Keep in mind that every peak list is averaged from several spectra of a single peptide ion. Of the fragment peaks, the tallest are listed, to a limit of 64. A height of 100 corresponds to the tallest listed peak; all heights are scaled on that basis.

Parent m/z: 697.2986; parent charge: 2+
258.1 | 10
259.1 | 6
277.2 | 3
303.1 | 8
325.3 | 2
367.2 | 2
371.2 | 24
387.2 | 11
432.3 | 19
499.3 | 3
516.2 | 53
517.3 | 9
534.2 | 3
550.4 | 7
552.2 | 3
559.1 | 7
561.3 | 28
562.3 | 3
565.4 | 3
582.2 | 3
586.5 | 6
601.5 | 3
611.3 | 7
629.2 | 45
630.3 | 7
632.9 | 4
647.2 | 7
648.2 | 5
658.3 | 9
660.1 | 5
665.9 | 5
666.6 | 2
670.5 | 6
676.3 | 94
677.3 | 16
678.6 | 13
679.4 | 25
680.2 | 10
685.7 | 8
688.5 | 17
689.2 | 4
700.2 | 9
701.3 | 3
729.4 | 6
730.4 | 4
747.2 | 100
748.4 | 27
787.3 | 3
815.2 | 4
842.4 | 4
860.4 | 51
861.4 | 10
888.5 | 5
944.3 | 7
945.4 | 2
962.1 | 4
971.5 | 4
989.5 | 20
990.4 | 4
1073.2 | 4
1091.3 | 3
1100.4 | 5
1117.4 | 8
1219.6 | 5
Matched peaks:
747.2 → y_6
676.3 → y_5
516.2 → b_4-H2O
860.4 → y_7
629.2 → b_5-H2O
561.3 → y_4
989.5 → y_8
432.3 → y_3
688.5 → p-H2O++
677.3 → y_5 isotope
387.2 → b_3-H2O
861.4 → y_7 isotope
700.2 → b_6-H2O
658.3 → y_5-H2O
1117.4 → y_9
303.1 → y_2
647.2 → b_5
944.3 → b_8-H2O
729.4 → y_6-H2O
1100.4 → y_9-NH3
1219.6 → b_10
632.9 → y_10++
971.5 → y_8-H2O
815.2 → b_7-H2O
842.4 → y_7-H2O
990.4 → y_8 isotope
1091.3 → b_9
277.2 → b_2
534.2 → b_4
562.3 → y_4 isotope
Peptide candidates:
- EM(ox)QELADEEQR, probability 99%
Mods: oxidation on M2; Formula: C54H88N16O25S; Calculated mass: 1392.5827 Da; Intensity explained: 70%

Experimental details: The sample analysed here came from Schizosaccharomyces pombe. Dissociation method: CID. Fragment tolerance: 0.5 m/z.